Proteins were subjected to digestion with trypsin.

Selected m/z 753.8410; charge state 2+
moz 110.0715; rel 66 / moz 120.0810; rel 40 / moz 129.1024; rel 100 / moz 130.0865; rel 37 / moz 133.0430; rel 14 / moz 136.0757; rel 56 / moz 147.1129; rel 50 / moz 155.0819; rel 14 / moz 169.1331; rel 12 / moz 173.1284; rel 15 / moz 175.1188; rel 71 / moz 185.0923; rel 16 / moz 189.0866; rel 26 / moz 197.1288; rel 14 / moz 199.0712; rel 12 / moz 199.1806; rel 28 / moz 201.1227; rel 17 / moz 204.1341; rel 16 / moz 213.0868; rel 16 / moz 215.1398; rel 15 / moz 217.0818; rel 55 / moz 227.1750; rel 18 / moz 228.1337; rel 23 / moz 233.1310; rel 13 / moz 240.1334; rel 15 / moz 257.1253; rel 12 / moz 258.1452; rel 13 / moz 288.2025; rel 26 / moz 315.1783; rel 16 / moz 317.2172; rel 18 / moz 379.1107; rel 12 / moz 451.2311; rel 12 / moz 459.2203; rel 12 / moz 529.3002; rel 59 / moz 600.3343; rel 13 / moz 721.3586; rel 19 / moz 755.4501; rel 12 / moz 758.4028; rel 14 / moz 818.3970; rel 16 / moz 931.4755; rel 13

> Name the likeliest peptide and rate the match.
1. SEVSC(+57.02)DASAAPDLGK - almost certain

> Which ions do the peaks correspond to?
147.1129 = y(1), 204.1341 = y(2), 317.2172 = y(3), 529.3002 = y(5), 600.3343 = y(6), 758.4028 = y(8), 217.0818 = b(2), 129.1024 = y(1)-H2O, 130.0865 = y(1)-NH3, 199.0712 = b(2)-H2O, 189.0866 = a(2), 240.1334 = int(AAP), 133.0430 = C(cam) immonium

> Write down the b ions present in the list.
b2.

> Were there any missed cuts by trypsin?
There are none.

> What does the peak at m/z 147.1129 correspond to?
Ion: y(1). m/z: 147.1129. Corresponds to the last residue (K), charge 1+.